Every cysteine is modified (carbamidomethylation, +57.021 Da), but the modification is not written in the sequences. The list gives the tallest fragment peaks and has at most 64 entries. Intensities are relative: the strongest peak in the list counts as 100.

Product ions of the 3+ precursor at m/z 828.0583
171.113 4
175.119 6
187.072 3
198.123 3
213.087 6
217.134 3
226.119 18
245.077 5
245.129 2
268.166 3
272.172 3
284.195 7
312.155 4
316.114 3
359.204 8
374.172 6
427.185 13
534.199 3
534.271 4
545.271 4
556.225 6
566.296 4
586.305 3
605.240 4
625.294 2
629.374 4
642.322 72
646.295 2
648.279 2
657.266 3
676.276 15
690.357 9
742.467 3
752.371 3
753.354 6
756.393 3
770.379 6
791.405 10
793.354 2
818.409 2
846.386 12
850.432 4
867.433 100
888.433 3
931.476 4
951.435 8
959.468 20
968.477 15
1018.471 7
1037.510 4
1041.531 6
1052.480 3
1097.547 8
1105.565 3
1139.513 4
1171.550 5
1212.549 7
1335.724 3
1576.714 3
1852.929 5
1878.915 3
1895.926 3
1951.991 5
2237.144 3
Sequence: LGIPFECAAPDVDETPQPGESPR
Estimated probability: 50%
Runners-up: LGLPFECAAPDVDETPQPGESPR, 50%
I/L variants: identical fragment masses.
Precursor neutral mass: 2481.153 Da
Annotated peaks under the best match: {"171.113": "b2+", "175.119": "y1+", "187.072": "internal GE", "198.123": "internal PQ-CO", "213.087": "internal PD", "217.134": "internal PF-CO", "226.119": "internal PQ", "245.077": "internal DE", "245.129": "internal PF", "268.166": "internal GIP", "272.172": "y2+", "284.195": "b3+", "312.155": "internal PDV", "359.204": "y3+", "374.172": "internal PFE", "427.185": "internal PDVD", "534.199": "internal PFEC", "545.271": "y5+", "556.225": "internal PDVDE", "605.240": "internal PFECA", "625.294": "y6-NH3+", "642.322": "y6+", "676.276": "internal PFECAA", "752.371": "y7-H2O+", "753.354": "y7-NH3+", "770.379": "y7+", "867.433": "y8+", "888.433": "b8+", "931.476": "a9+", "959.468": "b9+", "968.477": "y9+", "1171.550": "b11+", "1212.549": "y11+", "1576.714": "y15-H2O+"}

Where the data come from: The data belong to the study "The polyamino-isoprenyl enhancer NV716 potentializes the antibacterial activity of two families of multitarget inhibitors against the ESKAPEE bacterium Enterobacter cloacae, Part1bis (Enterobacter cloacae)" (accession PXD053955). The specimen is from Enterobacter cloacae. The sample: strain: ATCC 23355; material: cell lysate; extract: streptavidin enrichment of click-labelled proteins. Digestion enzyme: trypsin. Measured on Q Exactive Plus. The peak lists were processed by MaxQuant, which moves fragments of known charge to their 1+ m/z.